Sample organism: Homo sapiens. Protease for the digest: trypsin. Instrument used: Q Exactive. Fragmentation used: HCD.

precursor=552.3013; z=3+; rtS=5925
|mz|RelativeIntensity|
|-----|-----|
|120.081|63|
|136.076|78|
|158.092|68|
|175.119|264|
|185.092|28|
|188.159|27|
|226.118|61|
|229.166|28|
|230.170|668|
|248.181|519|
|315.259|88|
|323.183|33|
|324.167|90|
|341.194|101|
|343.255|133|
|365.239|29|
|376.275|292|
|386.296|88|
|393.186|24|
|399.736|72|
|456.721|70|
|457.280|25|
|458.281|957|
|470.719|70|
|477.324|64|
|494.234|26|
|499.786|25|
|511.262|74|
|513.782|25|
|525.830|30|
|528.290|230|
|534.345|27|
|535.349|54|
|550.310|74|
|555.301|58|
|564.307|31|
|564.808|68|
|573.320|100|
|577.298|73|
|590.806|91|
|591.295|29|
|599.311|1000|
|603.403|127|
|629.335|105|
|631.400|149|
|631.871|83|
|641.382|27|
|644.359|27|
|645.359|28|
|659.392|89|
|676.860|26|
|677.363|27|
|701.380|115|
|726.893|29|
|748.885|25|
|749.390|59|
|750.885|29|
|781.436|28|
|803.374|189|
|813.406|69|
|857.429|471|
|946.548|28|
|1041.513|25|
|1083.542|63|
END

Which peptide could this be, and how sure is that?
{"(tmt)-IDPSRPMTPQQR": "99%"}

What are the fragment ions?
175.119 = y(1), 528.290 = y(4), 629.335 = y(5), 857.429 = y(7), 599.311 = y(10)^2, 343.255 = b(1), 458.281 = b(2), 399.736 = b(5)^2, 513.782 = b(7)^2, 564.307 = b(8)^2, 676.860 = b(10)^2, 158.092 = y(1)-NH3, 511.262 = y(4)-NH3, 1083.542 = y(9)-NH3, 781.436 = b(5)-NH3, 555.301 = b(8)-H2O^2, 315.259 = a(1), 185.092 = internal PS, 226.118 = internal PQ, 323.183 = internal PSR-H2O, 341.194 = internal PSR, 230.170 = cleaved tag, 677.363 = b(10)^2 isotope